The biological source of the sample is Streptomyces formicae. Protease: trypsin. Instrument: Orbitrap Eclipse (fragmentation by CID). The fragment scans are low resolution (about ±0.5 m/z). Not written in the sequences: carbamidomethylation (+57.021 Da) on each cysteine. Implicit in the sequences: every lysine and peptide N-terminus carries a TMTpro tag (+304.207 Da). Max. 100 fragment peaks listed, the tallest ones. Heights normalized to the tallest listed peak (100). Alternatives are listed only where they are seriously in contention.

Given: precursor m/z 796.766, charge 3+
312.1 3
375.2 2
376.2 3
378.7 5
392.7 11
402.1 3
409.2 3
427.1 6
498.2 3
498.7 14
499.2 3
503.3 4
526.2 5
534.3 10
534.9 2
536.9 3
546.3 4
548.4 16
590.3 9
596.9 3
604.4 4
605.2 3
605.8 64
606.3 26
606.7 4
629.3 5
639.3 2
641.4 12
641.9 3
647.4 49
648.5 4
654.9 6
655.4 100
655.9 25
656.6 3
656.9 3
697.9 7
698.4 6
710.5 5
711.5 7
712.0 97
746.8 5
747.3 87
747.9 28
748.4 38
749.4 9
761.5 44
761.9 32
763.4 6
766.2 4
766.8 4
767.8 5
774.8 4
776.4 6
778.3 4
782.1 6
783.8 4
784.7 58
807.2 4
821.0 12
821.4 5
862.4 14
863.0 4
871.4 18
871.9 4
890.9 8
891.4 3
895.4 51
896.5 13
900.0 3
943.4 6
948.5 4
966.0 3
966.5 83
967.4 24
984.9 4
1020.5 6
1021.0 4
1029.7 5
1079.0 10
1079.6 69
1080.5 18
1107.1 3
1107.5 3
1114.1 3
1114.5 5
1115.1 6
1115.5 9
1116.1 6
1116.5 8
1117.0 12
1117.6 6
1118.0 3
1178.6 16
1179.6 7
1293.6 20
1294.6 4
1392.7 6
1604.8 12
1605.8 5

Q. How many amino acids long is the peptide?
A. Residues: 21.

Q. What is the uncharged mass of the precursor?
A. 2387.276 Da, found by subtracting 1.00728 from the m/z and multiplying the difference by 3.

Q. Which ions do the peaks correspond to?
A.
y(4) 402.1
y(5) +T 503.3
y(6) +S 590.3
y(8) +TG 748.4
y(9) +F 895.4
y(10) +A 966.5
y(11) +I 1079.6
y(12) +V 1178.6
y(13) +D 1293.6
y(14) +V 1392.7
y(16) +PD 1604.8
b(1) +A 376.2
b(3) +LG 546.3
b(5)^2 +TH 392.7
b(7)^2 +PD 498.7
b(8)^2 +V 548.4
b(9)^2 +D 605.8
b(10)^2 +V 655.4
b(11)^2 +I 712.0
b(12)^2 +A 747.3
b(13)^2 +F 821.0
b(15)^2 +TG 900.0
b(16)^2 +S 943.4
b(19)^2 +TAV 1079.0
y(10)-H2O 948.5
y(7) or b(4) 647.4
b(14)-H2O^2 or y(17)-H2O^2 862.4
y(17)^2 or b(14)^2 871.4
y(8) iso1 749.4
y(9) iso1 896.5
y(10) iso1 967.4
y(11) iso1 1080.5
y(12) iso1 1179.6
y(13) iso1 1294.6
y(16) iso1 1605.8

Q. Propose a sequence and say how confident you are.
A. ALGTHPDVDVIAFTGSTAVGR
Est. probability: 99%

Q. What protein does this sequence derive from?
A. Aldehyde dehydrogenase (KY5_2591, A0A291Q7D2), residues 237 to 257.

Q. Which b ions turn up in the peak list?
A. b1, b3, b5, b7, b8, b9, b10, b11, b12, b13, b15, b16 and b19.

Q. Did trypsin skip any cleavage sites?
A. None.